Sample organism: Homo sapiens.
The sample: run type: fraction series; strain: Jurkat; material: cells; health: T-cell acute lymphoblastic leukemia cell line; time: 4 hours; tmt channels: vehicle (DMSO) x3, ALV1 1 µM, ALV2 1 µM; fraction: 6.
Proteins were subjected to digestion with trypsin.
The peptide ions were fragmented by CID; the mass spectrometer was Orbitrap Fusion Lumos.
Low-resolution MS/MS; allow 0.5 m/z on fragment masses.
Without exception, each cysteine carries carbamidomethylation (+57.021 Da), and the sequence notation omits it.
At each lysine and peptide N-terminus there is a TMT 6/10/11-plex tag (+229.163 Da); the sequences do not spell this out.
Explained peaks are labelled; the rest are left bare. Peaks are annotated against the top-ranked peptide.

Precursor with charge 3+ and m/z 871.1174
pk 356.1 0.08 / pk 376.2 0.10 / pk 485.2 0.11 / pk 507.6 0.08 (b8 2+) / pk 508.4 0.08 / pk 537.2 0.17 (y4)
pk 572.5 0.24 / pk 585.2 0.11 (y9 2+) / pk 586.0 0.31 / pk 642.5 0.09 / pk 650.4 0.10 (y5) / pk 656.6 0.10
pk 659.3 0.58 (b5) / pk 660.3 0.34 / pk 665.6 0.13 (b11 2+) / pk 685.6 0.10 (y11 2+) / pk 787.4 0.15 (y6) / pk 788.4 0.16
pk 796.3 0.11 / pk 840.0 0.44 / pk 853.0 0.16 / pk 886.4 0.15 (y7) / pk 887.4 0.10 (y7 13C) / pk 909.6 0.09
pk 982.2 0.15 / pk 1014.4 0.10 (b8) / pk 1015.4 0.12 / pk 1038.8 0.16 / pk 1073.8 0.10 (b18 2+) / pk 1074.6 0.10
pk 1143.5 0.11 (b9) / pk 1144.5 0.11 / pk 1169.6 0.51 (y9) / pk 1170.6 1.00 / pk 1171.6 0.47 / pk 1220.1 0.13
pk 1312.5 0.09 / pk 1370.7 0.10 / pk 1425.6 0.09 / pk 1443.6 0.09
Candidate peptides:
1) AASEAPEEEVSLPWVHLAYQR [0.99]
Modified residues: only the fixed ones | Elemental formula: C115[13C]4H180N29[15N]O36 | Monoisotopic mass: 2610.3281 Da | Precursor mass error: +0.9 ppm | Explained intensity: 33% | Bond coverage: 11 of 20 | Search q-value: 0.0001 | From protein: E3 ubiquitin-protein ligase RNF213 (RNF213, Q63HN8) | Location: 3800-3820 | Organism: Homo sapiens